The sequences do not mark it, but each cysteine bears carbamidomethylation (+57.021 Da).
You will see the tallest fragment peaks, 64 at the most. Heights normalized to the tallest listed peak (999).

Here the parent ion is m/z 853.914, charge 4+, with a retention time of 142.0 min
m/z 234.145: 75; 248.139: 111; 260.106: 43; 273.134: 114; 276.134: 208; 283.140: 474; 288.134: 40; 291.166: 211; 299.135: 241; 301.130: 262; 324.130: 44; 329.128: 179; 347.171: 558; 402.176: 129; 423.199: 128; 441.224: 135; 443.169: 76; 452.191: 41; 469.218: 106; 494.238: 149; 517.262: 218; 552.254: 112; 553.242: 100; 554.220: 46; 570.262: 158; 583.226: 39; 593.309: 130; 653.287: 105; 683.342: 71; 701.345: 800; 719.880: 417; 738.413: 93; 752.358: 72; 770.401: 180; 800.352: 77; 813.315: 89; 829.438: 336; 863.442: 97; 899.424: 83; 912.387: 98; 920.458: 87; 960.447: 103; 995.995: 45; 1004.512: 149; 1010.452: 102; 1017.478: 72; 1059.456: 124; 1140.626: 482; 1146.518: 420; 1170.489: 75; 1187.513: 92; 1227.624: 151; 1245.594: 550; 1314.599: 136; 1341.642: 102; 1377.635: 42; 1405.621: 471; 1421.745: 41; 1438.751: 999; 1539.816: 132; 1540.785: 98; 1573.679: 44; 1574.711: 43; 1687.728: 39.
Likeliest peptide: AFQFVETHGEVCPANWTPNSPTIKPSPEGSK, probability 99%
Mods: only the fixed ones | Molecular formula: C152H226N40O48S | Explained intensity: 80% | Cleavages seen: 18 of 30 | Taxon: Taeniopygia guttata | Precursor neutral mass: 3411.627 Da | Residues whose order the peaks leave open: A1-Q3, E6-H8, P13-A14, P18-S20, P21-I23, P25-S26, P27-E28, S30-K31
Fragment assignments:
234.145	y2
248.139	internal FQ-CO
260.106	internal VC
273.134	internal NW-CO
276.134	internal FQ
283.140	internal PAN
288.134	internal WT
291.166	y3
299.135	internal PNS
301.130	internal NW
324.130	internal HGE
329.128	internal CPA
347.171	b3
402.176	internal NWT
423.199	internal FQF
443.169	internal CPAN
469.218	internal PANW
494.238	b4
517.262	y5
593.309	b5
683.342	y7-H2O
701.345	y7
719.880	y14++
770.401	y15++
829.438	y8
863.442	y16++
920.458	y17++
960.447	b8
995.995	y19-NH3++
1004.512	y19++
1017.478	b9
1140.626	y11
1146.518	b10
1245.594	b11
1405.621	b12
1438.751	y14
1539.816	y15
1687.728	b15

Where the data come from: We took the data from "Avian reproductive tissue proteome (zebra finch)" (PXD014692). The sample comes from Taeniopygia guttata. The sample: run type: fraction series; extract: RIPA buffer protein extract, SDS-PAGE in-gel tryptic digest. Protease for the digest: trypsin. Note that the data were acquired on Q Exactive with HCD fragmentation.